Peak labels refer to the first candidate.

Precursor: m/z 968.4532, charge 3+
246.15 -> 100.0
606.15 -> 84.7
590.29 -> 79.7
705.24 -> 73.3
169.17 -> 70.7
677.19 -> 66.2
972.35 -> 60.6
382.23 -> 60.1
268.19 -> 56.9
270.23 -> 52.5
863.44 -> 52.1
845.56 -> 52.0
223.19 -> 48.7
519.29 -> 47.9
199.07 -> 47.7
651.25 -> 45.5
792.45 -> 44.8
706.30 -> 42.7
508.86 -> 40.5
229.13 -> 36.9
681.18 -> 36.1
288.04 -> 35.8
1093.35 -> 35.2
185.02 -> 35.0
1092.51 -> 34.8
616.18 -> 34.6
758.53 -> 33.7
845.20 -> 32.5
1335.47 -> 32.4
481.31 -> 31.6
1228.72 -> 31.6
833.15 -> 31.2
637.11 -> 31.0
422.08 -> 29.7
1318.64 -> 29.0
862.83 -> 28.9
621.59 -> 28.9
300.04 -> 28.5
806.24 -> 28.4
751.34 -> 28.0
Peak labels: 246.15 [y2] | 972.35 [y10] | 185.02 [b2] | 792.45 [b7] | 863.44 [b8] | 1092.51 [b11] | 677.19 [b14++] | 300.04 [y3-NH3] | 606.15 [y6 or b5] | 705.24 [y7 or b6]
Peptide: SPYEEVSAGN[Deamidated]GSSSLSYTNPAVVTTSANL
Certainty: fair
Observed mass: 2902.338 Da

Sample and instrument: The origin of the sample is Mus musculus. Enzyme used for proteolysis: trypsin. Fragment masses are of low resolution, good to about 0.5 m/z.